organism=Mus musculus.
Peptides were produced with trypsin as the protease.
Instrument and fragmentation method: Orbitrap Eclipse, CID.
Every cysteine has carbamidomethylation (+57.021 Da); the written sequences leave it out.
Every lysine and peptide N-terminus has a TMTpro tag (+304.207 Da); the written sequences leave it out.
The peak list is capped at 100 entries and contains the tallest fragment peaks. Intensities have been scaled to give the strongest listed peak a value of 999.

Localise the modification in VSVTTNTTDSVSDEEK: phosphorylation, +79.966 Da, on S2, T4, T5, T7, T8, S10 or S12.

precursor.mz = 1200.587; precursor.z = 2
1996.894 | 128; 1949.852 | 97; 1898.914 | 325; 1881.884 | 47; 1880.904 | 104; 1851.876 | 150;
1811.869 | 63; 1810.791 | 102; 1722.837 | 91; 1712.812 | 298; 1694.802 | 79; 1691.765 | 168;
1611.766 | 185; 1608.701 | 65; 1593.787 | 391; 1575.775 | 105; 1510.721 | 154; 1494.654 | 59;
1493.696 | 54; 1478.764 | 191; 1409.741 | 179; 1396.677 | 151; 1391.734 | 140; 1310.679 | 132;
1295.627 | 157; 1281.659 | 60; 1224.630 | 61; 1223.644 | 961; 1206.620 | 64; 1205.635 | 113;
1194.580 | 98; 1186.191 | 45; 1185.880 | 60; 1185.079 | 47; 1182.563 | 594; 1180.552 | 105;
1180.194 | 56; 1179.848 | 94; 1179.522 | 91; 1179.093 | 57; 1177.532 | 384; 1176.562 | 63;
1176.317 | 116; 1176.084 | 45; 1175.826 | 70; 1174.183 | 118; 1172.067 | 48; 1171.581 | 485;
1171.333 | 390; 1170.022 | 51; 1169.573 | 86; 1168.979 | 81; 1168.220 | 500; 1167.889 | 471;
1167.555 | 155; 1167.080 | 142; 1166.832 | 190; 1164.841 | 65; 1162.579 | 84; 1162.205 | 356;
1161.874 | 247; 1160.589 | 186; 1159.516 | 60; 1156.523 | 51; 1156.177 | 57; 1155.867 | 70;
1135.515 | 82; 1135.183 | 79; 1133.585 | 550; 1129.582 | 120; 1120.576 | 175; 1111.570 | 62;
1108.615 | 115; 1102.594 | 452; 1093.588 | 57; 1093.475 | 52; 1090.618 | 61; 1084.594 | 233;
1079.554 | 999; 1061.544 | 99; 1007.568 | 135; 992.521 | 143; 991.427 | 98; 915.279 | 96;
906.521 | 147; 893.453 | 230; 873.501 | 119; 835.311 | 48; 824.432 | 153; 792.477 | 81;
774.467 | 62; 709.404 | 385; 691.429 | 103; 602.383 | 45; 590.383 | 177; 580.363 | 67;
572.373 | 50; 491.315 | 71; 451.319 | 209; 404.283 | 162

The site is S12, and the peptide is written VSVTTNTTDSVS(+79.97)DEEK. With the modification on S12 there is a fit to y_5 at 991.427, b_10 at 1310.679 and b_11 at 1409.741; with it on S10 there is not. Looking at y_7 at 1177.532, b_9 at 1223.644 and b_11 at 1409.741, the match is with S12, not with T8. It is S12, and not T7, that fits y_7 at 1177.532, b_9 at 1223.644 and b_11 at 1409.741.

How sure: 99%
Fragment assignments:
404.283 b_1
451.319 y_1
491.315 b_2
572.373 b_3-H2O
580.363 y_2
590.383 b_3
691.429 b_4
709.404 y_3
774.467 b_5-H2O
792.477 b_5
824.432 y_4
893.453 y_5-H3PO4
906.521 b_6
991.427 y_5
992.521 y_6-H3PO4
1007.568 b_7
1079.554 y_7-H3PO4
1108.615 b_8
1159.516 y_7-H2O
1177.532 y_7
1194.580 y_8-H3PO4
1205.635 b_9-H2O
1206.620 b_9-NH3
1223.644 b_9
1295.627 y_9-H3PO4
1310.679 b_10
1391.734 b_11-H2O
1396.677 y_10-H3PO4
1409.741 b_11
1478.764 b_12-H3PO4
1494.654 y_10
1510.721 y_11-H3PO4
1593.787 b_13-H3PO4
1608.701 y_11
1611.766 y_12-H3PO4
1691.765 b_13
1712.812 y_13-H3PO4
1722.837 b_14-H3PO4
1810.791 y_13
1811.869 y_14-H3PO4
1851.876 b_15-H3PO4
1898.914 y_15-H3PO4
1949.852 b_15
1996.894 y_15